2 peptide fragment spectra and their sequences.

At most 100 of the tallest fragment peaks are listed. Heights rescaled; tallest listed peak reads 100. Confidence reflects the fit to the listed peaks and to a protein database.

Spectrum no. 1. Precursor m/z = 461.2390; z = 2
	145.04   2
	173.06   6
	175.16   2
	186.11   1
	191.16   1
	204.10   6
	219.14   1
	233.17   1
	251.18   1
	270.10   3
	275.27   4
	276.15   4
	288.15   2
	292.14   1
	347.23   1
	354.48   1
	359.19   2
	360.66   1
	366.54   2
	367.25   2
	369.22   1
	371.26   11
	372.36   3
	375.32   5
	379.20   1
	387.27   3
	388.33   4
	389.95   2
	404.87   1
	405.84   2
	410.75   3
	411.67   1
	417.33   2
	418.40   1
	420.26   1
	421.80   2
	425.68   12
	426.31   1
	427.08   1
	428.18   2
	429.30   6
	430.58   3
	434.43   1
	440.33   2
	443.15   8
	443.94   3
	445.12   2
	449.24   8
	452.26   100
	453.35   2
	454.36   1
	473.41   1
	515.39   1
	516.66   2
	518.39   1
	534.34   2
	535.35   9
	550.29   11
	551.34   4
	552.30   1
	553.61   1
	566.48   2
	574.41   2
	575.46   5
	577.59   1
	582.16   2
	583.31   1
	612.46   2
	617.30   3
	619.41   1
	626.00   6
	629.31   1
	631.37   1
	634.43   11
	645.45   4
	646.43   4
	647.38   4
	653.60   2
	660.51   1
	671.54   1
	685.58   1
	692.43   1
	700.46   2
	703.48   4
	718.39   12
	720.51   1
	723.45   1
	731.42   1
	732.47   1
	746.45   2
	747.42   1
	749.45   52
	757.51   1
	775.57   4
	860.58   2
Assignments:
b2	173.06
y2	204.10
b3-H2O	270.10
y3	275.27
b3	288.15
y4-NH3	371.26
y4-NH3 13C	372.36
y7++	375.32
b4	387.27
y4	388.33
y8++	425.68
precursor-H2O++	452.26
b5	534.34
y5	535.35
y6-NH3	617.30
y6	634.43
b6	647.38
b7-H2O	700.46
b7	718.39
y7	749.45
b8	775.57
Likeliest peptide: ATDVM[Oxidation]IAGK
Certainty: confident, 98%
Other possibilities: nothing close

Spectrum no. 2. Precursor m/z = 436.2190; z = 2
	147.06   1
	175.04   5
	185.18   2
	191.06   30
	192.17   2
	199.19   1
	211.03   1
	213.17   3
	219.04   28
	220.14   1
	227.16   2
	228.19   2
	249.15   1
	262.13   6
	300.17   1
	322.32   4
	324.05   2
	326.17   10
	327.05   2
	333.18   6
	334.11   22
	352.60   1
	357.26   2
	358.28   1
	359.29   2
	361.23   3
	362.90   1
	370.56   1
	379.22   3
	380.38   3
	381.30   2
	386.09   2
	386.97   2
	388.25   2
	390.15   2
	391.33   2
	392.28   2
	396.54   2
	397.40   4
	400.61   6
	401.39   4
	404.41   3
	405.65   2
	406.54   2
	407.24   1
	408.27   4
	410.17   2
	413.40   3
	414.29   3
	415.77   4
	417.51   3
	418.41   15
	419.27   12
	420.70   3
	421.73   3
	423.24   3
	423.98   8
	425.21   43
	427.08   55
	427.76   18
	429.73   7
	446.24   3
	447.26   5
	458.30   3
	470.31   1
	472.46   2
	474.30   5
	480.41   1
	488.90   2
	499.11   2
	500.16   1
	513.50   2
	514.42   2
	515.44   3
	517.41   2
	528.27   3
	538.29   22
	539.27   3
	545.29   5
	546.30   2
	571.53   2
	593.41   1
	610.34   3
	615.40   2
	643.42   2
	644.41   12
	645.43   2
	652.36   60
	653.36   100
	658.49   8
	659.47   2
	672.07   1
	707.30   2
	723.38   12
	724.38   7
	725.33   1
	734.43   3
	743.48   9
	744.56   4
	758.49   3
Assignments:
y1	175.04
a2	191.06
b2	219.04
y2	262.13
b3	334.11
y3	425.21
precursor-H2O++	427.08
b4	447.26
y4	538.29
y4 13C	539.27
b5	610.34
y5	653.36
Likeliest peptide: AFDIYSR
Certainty: probable, 90%
Other possibilities: nothing close

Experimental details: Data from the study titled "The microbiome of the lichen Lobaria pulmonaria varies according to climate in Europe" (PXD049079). Sample conditions: organism: Lobaria pulmonaria; material: lichen thallus; extract: SDS-PAGE gel band tryptic digest. The enzyme used for digestion was trypsin. Data were collected with CID fragmentation on LTQ Orbitrap Elite. Fragment tolerance: 0.5 m/z.